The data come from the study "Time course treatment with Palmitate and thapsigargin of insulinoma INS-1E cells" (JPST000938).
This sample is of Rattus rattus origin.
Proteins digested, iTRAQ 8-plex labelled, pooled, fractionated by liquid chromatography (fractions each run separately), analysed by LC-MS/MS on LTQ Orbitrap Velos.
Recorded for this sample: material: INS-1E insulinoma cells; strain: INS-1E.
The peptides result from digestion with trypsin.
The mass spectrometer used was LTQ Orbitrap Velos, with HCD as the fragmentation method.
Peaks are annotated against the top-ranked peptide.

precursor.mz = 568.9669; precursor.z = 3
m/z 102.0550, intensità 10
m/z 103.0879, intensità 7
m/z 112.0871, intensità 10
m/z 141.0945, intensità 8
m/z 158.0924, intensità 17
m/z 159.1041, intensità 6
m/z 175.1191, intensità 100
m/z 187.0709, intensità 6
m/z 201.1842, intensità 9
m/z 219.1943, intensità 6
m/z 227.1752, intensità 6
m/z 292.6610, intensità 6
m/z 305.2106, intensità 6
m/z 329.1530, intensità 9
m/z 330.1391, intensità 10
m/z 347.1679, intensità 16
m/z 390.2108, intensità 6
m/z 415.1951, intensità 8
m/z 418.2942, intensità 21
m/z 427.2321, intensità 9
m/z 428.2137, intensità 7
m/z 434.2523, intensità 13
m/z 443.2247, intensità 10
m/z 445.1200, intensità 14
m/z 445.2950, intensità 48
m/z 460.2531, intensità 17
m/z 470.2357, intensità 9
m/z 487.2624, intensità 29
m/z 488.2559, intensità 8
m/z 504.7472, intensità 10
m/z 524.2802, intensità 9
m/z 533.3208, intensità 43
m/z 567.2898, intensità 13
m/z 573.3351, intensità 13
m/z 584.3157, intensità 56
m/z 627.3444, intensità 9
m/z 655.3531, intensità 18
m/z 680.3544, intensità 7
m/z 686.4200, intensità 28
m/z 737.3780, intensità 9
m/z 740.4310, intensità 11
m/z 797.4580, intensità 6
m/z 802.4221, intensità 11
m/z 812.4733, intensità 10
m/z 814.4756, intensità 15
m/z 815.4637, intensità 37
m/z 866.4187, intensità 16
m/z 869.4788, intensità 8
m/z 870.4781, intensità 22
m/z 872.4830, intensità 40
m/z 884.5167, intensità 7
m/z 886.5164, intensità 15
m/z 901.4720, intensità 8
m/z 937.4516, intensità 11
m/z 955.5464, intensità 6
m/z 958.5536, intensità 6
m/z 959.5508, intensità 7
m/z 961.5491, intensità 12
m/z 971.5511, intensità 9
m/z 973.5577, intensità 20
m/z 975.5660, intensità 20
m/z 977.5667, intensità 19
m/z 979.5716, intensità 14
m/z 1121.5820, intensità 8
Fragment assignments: 175.12 y(1) +R, 390.21 y(3) +SQ, 487.26 y(4) +P, 584.32 y(5) +P, 292.66 y(5)^2, 655.35 y(6) +A, 418.29 b(1) +[+304.2054]-L, 533.32 b(2) +D, 680.35 b(3) +M[+15.9949], 737.38 b(4) +G, 866.42 b(5) +E, 937.45 b(6) +A, 1121.58 b(8) +LA, 158.09 y(1)-NH3, 470.24 y(4)-NH3, 567.29 y(5)-NH3, 802.42 b(5)-CH4SO, 102.06 immonium E, 112.09 immonium R-NH3, 305.21 intact tag
Likeliest peptide: [+304.2054]-LDM[+15.9949]GEALAPPSQR [0.99]
Elemental formula: C65[13C]7H121N20[15N]O24S; Monoisotopic mass: 1703.8819 Da; Error: -1.8 ppm; Matched intensity: 41%; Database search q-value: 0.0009; Source protein: Proline-, glutamic acid- and leucine-rich protein 1 (Pelp1, Q56B11); Precursor neutral mass: 1703.879 Da; Residues whose order the peaks leave open: S11-Q12